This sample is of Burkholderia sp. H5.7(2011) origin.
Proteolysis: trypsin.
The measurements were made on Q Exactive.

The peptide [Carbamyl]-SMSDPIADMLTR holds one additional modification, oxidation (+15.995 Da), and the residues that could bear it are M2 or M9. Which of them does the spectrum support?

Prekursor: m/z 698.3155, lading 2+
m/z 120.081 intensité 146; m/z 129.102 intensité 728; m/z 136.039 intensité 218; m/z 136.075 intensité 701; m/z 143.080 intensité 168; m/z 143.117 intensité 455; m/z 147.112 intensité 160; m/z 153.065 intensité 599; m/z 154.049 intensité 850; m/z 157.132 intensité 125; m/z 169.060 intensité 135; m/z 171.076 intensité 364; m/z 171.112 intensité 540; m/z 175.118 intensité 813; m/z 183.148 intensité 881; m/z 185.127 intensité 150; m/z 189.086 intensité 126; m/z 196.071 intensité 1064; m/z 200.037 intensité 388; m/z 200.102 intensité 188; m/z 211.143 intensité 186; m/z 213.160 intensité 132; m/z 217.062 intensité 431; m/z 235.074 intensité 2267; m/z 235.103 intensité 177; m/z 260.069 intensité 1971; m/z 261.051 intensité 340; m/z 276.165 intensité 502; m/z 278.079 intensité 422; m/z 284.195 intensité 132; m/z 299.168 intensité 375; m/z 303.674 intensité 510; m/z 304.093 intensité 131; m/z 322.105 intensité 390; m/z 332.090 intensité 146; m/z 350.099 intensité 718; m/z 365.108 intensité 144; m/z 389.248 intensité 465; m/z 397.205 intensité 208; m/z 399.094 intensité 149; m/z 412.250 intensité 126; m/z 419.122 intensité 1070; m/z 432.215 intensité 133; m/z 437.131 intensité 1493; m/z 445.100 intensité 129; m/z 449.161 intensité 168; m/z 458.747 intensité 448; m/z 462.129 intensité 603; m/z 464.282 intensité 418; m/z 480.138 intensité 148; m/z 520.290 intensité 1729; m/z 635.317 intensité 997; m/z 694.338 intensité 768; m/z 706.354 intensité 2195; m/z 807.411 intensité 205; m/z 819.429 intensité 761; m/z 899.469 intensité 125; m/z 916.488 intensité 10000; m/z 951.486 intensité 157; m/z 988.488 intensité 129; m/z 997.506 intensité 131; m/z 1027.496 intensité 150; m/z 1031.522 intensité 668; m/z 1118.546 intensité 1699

The ions y4 at 520.290, y6 at 706.354 and y8 at 916.488 fit M2 and not M9. The modification is located at M2, i.e. [Carbamyl]-SM[Oxidation]SDPIADMLTR.

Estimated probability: 90%
Explained peaks:
m/z 157.132: internal IA-CO
m/z 175.118: y1
m/z 183.148: internal PI-CO
m/z 185.127: internal IA
m/z 211.143: internal PI
m/z 217.062: internal M[Oxidation]S-H2O
m/z 235.074: internal M[Oxidation]S
m/z 260.069: b2-H2O
m/z 276.165: y2
m/z 278.079: b2
m/z 332.090: internal M[Oxidation]SD-H2O
m/z 350.099: internal M[Oxidation]SD
m/z 365.108: b3
m/z 389.248: y3
m/z 397.205: internal DPIA
m/z 458.747: y8++
m/z 462.129: b4-H2O
m/z 480.138: b4
m/z 520.290: y4
m/z 635.317: y5
m/z 706.354: y6
m/z 819.429: y7
m/z 899.469: y8-NH3
m/z 916.488: y8
m/z 1031.522: y9
m/z 1118.546: y10